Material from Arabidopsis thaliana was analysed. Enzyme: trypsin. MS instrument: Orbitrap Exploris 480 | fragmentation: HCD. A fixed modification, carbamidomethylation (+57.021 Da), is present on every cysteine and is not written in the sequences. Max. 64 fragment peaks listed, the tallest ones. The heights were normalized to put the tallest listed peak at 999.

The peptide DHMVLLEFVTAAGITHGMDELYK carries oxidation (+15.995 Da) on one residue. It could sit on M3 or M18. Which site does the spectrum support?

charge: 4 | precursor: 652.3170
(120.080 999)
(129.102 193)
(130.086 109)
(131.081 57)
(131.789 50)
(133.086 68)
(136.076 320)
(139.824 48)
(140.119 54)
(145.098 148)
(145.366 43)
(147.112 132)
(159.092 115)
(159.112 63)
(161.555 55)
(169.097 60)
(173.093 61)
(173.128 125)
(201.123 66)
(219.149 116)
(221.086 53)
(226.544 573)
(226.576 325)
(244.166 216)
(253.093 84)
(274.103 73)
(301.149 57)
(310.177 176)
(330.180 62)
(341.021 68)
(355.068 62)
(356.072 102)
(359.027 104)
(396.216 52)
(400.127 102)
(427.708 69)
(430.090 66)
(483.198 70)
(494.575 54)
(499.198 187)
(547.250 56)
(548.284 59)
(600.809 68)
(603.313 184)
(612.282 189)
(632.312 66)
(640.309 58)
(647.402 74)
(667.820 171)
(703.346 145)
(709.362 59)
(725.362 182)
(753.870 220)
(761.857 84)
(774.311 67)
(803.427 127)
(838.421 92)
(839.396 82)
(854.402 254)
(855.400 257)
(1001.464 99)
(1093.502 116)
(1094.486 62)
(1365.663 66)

The observation of y14++ at 753.870, b7+ at 854.402 and y7+ at 855.400 is consistent with M3 and inconsistent with M18. The modification is on M3: DHM[Oxidation]VLLEFVTAAGITHGMDELYK.

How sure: high
Ions assigned: 120.080 [imm. F], 129.102 [y1-H2O+], 130.086 [y1-NH3+], 136.076 [imm. Y], 145.098 [int(TA-CO)], 147.112 [y1+], 173.093 [int(TA)], 173.128 [int(VT-CO)], 201.123 [int(VT)], 253.093 [b2+], 301.149 [int(TAAG)], 310.177 [y2+], 400.127 [b3+], 427.708 [b7++], 499.198 [b4+], 547.250 [y9++], 548.284 [b5-CH4SO+], 612.282 [b5+], 632.312 [y11++], 667.820 [y12++], 703.346 [y13++], 725.362 [b6+], 753.870 [y14++], 854.402 [b7+], 855.400 [y7+], 1001.464 [b8+], 1093.502 [y9+]